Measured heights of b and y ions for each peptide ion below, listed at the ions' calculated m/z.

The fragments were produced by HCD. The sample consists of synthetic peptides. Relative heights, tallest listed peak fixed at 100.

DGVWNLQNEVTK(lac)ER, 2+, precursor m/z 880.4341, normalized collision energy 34
m/z 1488.744 I 15.2 = y11+
m/z 1302.665 I 56.2 = y10+
m/z 1188.622 I 61.6 = y9+
m/z 1155.543 I 13.8 = b10+
m/z 1075.538 I 100.0 = y8+
m/z 1056.474 I 18.3 = b9+
m/z 947.479 I 68.6 = y7+
m/z 833.436 I 26.6 = y6+
m/z 704.394 I 35.0 = y5+
m/z 605.325 I 43.2 = y4+
m/z 572.246 I 14.0 = b5+
m/z 504.278 I 13.4 = y3+
m/z 474.243 I 11.1 = y7++
m/z 458.203 I 13.4 = b4+
m/z 304.162 I 16.0 = y2+
m/z 272.124 I 36.8 = b3+
m/z 175.119 I 69.9 = y1+

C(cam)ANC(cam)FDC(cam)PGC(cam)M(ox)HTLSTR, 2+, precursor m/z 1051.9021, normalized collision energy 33
m/z 577.330 I 56.6 = y5+
m/z 476.283 I 44.4 = y4+
m/z 363.199 I 100.0 = y3+
m/z 276.167 I 32.9 = y2+
m/z 175.119 I 94.4 = y1+

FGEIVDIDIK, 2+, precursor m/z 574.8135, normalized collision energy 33
m/z 1001.551 I 70.8 = y9+
m/z 815.487 I 60.1 = y7+
m/z 702.403 I 100.0 = y6+
m/z 603.335 I 69.0 = y5+
m/z 488.308 I 39.0 = y4+
m/z 447.224 I 11.6 = b4+
m/z 375.224 I 32.8 = y3+
m/z 334.140 I 93.7 = b3+
m/z 260.197 I 70.8 = y2+
m/z 205.097 I 89.6 = b2+
m/z 147.113 I 64.7 = y1+

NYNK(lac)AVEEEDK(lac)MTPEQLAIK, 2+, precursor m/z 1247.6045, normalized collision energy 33
m/z 1831.899 I 16.1 = y15+
m/z 1732.831 I 20.0 = y14+
m/z 1603.788 I 13.0 = y13+
m/z 1474.746 I 9.5 = y12+
m/z 1345.703 I 11.2 = y11+
m/z 1230.676 I 18.1 = y10+
m/z 1030.560 I 19.0 = y9+
m/z 899.520 I 38.3 = y8+
m/z 798.472 I 100.0 = y7+
m/z 762.378 I 14.4 = b6+
m/z 663.310 I 24.0 = b5+
m/z 592.273 I 53.6 = b4+
m/z 572.377 I 13.5 = y5+
m/z 444.318 I 17.1 = y4+
m/z 392.156 I 36.3 = b3+
m/z 331.234 I 15.8 = y3+
m/z 278.114 I 37.0 = b2+
m/z 260.197 I 8.3 = y2+
m/z 147.113 I 10.0 = y1+

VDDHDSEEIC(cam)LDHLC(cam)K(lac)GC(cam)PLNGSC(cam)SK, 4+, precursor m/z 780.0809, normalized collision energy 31
m/z 1804.777 I 1.8 = y15+
m/z 1552.692 I 1.4 = y13+
m/z 1160.513 I 2.2 = y19++
m/z 1079.461 I 9.5 = y10+
m/z 1040.417 I 96.2 = b9+
m/z 1039.450 I 5.8 = y17++
m/z 1006.749 I 2.4 = y25+++
m/z 962.060 I 6.3 = b24+++
m/z 927.333 I 100.0 = b8+
m/z 902.892 I 2.6 = y15++
m/z 839.854 I 1.9 = b14++
m/z 798.290 I 33.5 = b7+
m/z 714.783 I 2.5 = b12++
m/z 669.247 I 21.1 = b6+
m/z 602.264 I 1.2 = y15+++
m/z 600.727 I 2.1 = b10++
m/z 582.215 I 31.9 = b5+
m/z 560.239 I 1.7 = b14+++
m/z 538.229 I 31.4 = y5+
m/z 518.235 I 12.5 = y13+++
m/z 481.208 I 2.4 = y4+
m/z 467.188 I 29.6 = b4+
m/z 464.170 I 21.9 = b8++
m/z 427.197 I 5.8 = y11+++
m/z 399.649 I 4.4 = b7++
m/z 394.175 I 1.7 = y3+
m/z 335.127 I 1.6 = b6++
m/z 234.145 I 53.6 = y2+
m/z 215.103 I 1.3 = b2+
m/z 147.113 I 49.4 = y1+

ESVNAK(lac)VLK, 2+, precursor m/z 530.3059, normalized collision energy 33
m/z 930.562 I 10.6 = y8+
m/z 913.499 I 1.4 = b8+
m/z 843.530 I 26.6 = y7+
m/z 800.415 I 0.7 = b7+
m/z 744.461 I 100.0 = y6+
m/z 630.419 I 53.0 = y5+
m/z 559.381 I 38.0 = y4+
m/z 501.230 I 1.2 = b5+
m/z 430.193 I 0.9 = b4+
m/z 422.269 I 1.2 = y7++
m/z 372.734 I 1.9 = y6++
m/z 359.265 I 26.4 = y3+
m/z 316.150 I 1.2 = b3+
m/z 315.713 I 0.5 = y5++
m/z 260.197 I 39.8 = y2+
m/z 217.082 I 14.7 = b2+
m/z 147.113 I 46.9 = y1+